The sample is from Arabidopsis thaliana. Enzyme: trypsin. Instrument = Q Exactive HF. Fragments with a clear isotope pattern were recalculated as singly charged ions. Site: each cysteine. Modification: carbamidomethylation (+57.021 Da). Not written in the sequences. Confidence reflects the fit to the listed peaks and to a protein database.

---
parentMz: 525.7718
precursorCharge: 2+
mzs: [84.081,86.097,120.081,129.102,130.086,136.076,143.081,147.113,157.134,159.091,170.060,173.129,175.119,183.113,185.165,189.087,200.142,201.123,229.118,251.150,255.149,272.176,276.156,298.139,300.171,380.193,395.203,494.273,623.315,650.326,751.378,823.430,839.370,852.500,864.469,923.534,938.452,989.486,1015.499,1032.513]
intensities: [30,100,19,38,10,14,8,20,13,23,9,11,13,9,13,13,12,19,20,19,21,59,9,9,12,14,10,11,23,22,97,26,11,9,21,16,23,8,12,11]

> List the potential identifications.
WLTGASPYR [confident]

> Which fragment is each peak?
175.119,y1
650.326,y6
751.378,y7
300.171,b2
272.176,a2
86.097,imm(L/I)
136.076,imm(Y)
159.091,imm(W)

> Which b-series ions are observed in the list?
b2.

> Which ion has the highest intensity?
At m/z 86.097: imm(L/I), corresponding to the immonium ion of leucine or isoleucine.

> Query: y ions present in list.
y1, y6 and y7.